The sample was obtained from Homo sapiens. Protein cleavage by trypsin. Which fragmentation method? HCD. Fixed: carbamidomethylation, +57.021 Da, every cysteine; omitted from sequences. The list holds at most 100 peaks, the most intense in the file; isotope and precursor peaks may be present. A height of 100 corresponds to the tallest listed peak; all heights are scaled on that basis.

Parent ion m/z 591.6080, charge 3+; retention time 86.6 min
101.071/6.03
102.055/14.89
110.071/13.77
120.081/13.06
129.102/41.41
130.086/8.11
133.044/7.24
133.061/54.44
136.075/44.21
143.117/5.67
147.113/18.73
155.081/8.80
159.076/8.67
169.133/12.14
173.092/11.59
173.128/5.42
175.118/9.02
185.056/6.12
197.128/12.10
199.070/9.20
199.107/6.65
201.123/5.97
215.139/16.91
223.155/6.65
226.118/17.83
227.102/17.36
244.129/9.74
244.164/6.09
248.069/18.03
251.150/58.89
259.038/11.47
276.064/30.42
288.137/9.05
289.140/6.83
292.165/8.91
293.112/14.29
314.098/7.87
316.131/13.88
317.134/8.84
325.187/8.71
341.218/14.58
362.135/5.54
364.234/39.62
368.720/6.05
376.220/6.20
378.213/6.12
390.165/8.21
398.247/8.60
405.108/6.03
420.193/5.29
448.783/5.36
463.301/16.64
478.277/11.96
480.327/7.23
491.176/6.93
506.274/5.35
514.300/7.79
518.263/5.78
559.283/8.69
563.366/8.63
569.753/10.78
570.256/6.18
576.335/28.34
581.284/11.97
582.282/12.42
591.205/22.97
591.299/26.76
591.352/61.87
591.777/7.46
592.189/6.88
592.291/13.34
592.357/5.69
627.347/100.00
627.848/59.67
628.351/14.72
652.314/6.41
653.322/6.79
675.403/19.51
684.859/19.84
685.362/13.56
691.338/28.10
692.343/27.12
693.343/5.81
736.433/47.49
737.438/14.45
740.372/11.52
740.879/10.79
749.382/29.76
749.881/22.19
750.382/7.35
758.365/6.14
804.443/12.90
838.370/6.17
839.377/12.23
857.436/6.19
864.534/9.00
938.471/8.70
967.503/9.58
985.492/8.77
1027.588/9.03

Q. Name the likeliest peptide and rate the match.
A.
#1 DCEDPEYKPLQGPPK (confident)

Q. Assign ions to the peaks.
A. y1 147.11; y2 244.16; y3 341.22; y7 736.43; y7^2+ 368.72; y8 864.53; y9 1027.59; y9^2+ 514.30; y11^2+ 627.35; y12^2+ 684.86; y13^2+ 749.38; b2 276.06; b3 405.11; y1-H2O 129.10; y1-NH3 130.09; y13-H2O^2+ 740.37; a2 248.07; PEY internal 390.17; PEYK internal 518.26; immonium Q 101.07; immonium E 102.06; immonium C(cam) 133.04; immonium Y 136.08; y11^2+ 13C 627.85; y11^2+ 13C2 628.35; y12^2+ 13C 685.36; y7 13C 737.44; y13-H2O^2+ 13C 740.88; y13^2+ 13C 749.88; y13^2+ 13C2 750.38

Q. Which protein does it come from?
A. Chromodomain-helicase-DNA-binding protein 8 (CHD8, Q9HCK8), residues 1690 to 1704.

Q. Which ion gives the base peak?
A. The peak at m/z 627.347 is the ion y11^2+, which here means the last 11 residues (PEYKPLQGPPK), charge 2+.

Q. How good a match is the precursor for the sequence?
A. -3.7 ppm, based on a calculated m/z of 591.6102.